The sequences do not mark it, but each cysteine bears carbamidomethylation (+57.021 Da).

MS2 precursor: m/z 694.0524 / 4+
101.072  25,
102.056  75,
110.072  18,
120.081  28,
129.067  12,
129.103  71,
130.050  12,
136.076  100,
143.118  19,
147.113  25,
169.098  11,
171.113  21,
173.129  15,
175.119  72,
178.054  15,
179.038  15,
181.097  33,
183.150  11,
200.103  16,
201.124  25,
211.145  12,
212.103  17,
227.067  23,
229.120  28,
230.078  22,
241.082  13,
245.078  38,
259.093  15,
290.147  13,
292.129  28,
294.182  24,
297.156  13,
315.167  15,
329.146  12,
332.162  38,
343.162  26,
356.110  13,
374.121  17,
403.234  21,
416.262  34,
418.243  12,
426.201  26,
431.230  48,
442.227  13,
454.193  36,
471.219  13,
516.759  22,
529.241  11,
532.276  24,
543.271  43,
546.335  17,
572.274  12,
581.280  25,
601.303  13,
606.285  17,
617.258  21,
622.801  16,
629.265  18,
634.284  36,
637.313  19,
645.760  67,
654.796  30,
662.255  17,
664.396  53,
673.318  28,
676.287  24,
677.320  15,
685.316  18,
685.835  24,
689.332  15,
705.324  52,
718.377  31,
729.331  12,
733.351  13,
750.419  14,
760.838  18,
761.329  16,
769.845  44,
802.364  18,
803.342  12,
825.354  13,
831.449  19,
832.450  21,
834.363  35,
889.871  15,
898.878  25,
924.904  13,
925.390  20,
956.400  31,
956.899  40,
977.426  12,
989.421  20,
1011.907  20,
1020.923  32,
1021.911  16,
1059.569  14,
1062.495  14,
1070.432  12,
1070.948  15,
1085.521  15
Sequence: YQGDGIVEDEEETM(ox)ENNEEKKDR
Confidence: near certain
Modifications: oxidation on M14
Error: +4.9 ppm
Cleavages seen: 15 of 22
Protein match: Bcl-2-associated transcription factor 1 (BCLAF1, Q9NYF8)
Protein positions: 892-914
Organism: Homo sapiens
Neutral mass: 2772.180 Da
Fragment assignments: imm(Q) (101.072), imm(E) (102.056), imm(Y) (136.076), y1 (175.119), internal-GDG (230.078), y2 (290.147), b2 (292.129), internal-GDGI (343.162), internal-EDE-H2O (356.110), internal-EDE (374.121), y3 (418.243), y8^2 (516.759), y4 (546.335), y9-H2O^2 (572.274), y9^2 (581.280), b6-NH3 (617.258), y10-CH4SO^2 (622.801), b6 (634.284), y10^2 (654.796), y11-CH4SO^2 (673.318), y11^2 (705.324), b7 (733.351), y12-H2O^2 (760.838), y12-NH3^2 (761.329), y12^2 (769.845), y13-CH4SO^2 (802.364), y13-H2O^2 (825.354), y13^2 (834.363), y14-H2O^2 (889.871), y14^2 (898.878), y15^2 (956.400), y15^2 M+1 (956.899), b9 (977.426), y16-H2O^2 (1011.907), y16^2 (1020.923)

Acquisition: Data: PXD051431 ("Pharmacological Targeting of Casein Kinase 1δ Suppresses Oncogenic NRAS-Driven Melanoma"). Organism of origin: Homo sapiens. Recorded for this sample: strain: SK-MEL-103; material: cells; treatment: bait: empty vector (FLAG-S); extract: tandem affinity purification (anti-FLAG then S-protein). Digestion of the proteins employed trypsin. Acquired on Q Exactive with HCD.